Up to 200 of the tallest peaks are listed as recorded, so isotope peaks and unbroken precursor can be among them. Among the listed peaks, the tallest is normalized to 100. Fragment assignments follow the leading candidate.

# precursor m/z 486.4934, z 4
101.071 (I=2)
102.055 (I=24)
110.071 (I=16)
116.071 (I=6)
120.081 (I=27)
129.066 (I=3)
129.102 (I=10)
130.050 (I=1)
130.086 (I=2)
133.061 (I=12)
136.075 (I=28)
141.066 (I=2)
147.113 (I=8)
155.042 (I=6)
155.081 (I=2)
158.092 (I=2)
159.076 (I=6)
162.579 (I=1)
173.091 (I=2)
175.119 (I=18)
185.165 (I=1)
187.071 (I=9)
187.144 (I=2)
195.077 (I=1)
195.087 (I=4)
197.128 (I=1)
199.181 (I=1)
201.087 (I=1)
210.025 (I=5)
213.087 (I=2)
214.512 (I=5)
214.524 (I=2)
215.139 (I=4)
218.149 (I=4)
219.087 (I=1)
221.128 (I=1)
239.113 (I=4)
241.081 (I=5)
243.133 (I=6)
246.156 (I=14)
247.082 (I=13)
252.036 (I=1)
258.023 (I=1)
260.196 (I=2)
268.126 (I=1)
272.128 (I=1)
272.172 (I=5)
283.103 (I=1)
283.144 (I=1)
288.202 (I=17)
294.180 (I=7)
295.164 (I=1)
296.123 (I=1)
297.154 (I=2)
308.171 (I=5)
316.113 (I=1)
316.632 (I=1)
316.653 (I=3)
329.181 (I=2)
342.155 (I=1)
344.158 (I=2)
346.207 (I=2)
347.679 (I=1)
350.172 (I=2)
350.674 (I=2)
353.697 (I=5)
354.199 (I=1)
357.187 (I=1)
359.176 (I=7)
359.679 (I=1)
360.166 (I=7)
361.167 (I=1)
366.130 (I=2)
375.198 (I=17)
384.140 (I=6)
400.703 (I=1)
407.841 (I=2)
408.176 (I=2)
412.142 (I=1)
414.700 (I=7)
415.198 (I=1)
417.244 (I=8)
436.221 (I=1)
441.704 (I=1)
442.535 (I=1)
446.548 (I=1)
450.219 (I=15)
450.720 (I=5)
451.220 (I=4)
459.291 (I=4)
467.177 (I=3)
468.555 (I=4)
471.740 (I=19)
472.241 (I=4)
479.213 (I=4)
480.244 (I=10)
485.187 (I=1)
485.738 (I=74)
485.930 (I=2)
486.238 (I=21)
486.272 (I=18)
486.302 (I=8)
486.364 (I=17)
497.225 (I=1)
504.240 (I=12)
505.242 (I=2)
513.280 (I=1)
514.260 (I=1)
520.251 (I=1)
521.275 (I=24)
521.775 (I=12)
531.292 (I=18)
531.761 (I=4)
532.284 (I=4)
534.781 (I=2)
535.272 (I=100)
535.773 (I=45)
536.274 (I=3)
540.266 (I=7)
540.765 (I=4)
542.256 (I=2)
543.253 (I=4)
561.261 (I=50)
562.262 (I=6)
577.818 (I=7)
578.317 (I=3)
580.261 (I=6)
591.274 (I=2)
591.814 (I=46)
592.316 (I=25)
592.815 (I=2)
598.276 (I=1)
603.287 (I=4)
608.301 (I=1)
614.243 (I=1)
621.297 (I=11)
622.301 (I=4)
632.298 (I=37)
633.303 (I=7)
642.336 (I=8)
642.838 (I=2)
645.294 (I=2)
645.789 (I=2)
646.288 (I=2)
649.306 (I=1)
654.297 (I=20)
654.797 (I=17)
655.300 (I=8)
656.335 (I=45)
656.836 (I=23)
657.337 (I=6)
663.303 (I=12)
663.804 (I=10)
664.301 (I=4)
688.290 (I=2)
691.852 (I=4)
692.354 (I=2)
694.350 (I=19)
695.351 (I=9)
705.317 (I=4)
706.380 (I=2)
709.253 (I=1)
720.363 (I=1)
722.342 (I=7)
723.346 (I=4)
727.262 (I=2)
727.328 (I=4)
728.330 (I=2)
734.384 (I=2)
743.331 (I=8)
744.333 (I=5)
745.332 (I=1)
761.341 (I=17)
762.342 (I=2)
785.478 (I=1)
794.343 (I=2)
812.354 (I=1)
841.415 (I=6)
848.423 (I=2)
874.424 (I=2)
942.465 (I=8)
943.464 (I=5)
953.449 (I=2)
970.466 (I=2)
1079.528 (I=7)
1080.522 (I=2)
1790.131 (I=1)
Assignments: y1 +R 175.12 | y2 +A 246.16 | y3 +E 375.20 | y4 +E 504.24 | y5 +G 561.26 | y6 +A 632.30 | y6^2 316.65 | y7 +E 761.34 | y8 +L 874.42 | b6^2 414.70 | b7^2 +A 450.22 | b8 +A 970.47 | b9^2 +V 535.27 | b9^3 357.19 | b10^2 +L 591.81 | b11^2 +E 656.34 | b12^2 +A 691.85 | b13^2 +G 720.36 | y1-NH3 158.09 | y5-H2O 543.25 | y5-H2O^2 272.13 | y7-H2O 743.33 | y10-NH3^2 514.26 | b7-NH3^2 441.70 | b8-NH3 953.45 | internal AG 129.07 | internal GE-CO 159.08 | internal EA-CO 173.09 | internal GE 187.07 | internal EA 201.09 | internal LE-CO 215.14 | internal LE 243.13 | internal GEE 316.11 | immonium Q 101.07 | immonium E 102.06 | b6^2+i 415.20 | b7^2+i 450.72 | b7^2+2i 451.22 | y4+i 505.24 | b9^2+i 535.77 | b9^2+2i 536.27 | y5+i 562.26 | b10^2+i 592.32 | b10^2+2i 592.82 | y6+i 633.30 | b11^2+i 656.84 | b11^2+2i 657.34 | b12^2+i 692.35 | y7-H2O+i 744.33 | y7-H2O+2i 745.33 | y7+i 762.34
Proposed sequence: RRQEEEAAVLEAGEEAR
Certainty: high, 99%
Next best: n/a
Cleavages seen: 11 of 16

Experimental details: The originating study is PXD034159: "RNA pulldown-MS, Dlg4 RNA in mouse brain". The sample was obtained from Mus musculus. Proteins were digested with trypsin. Tandem mass spectra were obtained on Q Exactive HF.